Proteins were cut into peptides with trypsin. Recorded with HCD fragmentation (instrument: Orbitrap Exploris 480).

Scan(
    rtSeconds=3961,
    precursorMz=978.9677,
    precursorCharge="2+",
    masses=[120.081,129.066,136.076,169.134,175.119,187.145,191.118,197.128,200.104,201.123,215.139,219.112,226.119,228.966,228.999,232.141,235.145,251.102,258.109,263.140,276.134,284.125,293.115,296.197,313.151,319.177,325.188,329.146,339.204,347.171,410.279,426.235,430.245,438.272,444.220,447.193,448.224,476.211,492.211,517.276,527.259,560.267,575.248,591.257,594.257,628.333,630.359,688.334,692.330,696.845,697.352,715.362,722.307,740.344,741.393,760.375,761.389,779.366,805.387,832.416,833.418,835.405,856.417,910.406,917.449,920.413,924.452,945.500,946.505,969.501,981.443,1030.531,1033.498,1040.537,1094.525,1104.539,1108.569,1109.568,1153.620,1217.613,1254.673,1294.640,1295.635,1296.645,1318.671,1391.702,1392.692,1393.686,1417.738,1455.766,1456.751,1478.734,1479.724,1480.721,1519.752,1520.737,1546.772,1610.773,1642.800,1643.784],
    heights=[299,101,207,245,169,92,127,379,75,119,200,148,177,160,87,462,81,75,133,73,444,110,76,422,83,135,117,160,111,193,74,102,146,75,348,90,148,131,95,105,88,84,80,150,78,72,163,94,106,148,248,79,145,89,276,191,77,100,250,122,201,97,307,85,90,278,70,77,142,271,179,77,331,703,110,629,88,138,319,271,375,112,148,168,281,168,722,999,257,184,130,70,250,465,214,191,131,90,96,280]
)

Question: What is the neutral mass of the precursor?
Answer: The neutral mass is 1955.921 Da, from (m/z − 1.00728) × 2.

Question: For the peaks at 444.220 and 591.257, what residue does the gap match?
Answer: Gap: 147.037 | Match: methionine (M) with oxidation | Residue mass: 147.035

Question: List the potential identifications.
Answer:
* FAGAEYTIALDTIM(+15.99)PDGR 0.99

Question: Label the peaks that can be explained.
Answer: y1 175.119, y2 232.141, y4 444.220, y5 591.257, y7 805.387, y8 920.413, y9 1033.498, y10 1104.539, y11 1217.613, y12 1318.671, b2 219.112, b3 276.134, b4 347.171, b5 476.211, b9 924.452, b15 1610.773, y5-CH4SO 527.259, y7-CH4SO 741.393, y8-CH4SO 856.417, y9-CH4SO 969.501, y10-CH4SO 1040.537, y11-CH4SO 1153.620, y12-CH4SO 1254.673, y13-CH4SO 1417.738, y14-CH4SO 1546.772, b7-H2O 722.307, b8-H2O 835.405, a2 191.118, a4 319.177, int(AGA) 200.104, int(GAE) 258.109, int(AGAE) 329.146, Imm-F 120.081, Imm-Y 136.076
Another precursor seems to contribute: ITVYSPGEYLSDLSPASR (2+), giving b2 215.139, y5 517.276, y6 630.359, y8 832.416, y9 945.500, y10 1108.569